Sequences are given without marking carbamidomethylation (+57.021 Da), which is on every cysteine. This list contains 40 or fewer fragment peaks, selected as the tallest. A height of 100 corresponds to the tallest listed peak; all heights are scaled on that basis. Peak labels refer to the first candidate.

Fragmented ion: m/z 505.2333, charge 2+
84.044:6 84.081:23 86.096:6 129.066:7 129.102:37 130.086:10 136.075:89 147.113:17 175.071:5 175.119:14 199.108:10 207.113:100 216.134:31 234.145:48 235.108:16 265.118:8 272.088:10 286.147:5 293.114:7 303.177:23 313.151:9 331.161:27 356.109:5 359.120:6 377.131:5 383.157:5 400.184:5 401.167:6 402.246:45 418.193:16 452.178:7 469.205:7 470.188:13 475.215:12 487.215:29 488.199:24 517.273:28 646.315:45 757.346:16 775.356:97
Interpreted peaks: 175.12 y1 | 303.18 y3 | 402.25 y4 | 517.27 y5 | 646.32 y6 | 775.36 y7 | 235.11 b2 | 286.15 y3-17 | 757.35 y7-18 | 207.11 a2 | 129.07 internal GA | 265.12 internal YE-28 | 293.11 internal YE | 401.17 internal EDVG | 84.04 Imm-E-18 | 136.08 Imm-Y
Rank 1: AYEEDVGAR - very strong, 99%
Modifications: none | Chemical formula: C42H64N12O17 | Error: +0.8 ppm | Intensity explained: 58% | Cleavages seen: 6 of 8 | Protein match: N-acetyltransferase domain-containing protein (KIW84_074705, A0A9D4ZYH3) | Precursor neutral mass: 1008.452 Da | Stretches of unproven order: A1-Y2, G7-A8

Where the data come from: Sample organism: Lathyrus oleraceus. Experimental condition: material: chloroplast membrane fraction; extract: sucrose gradient membrane fraction, in-gel tryptic digest. Digestion enzyme: trypsin. The data come from Orbitrap Eclipse.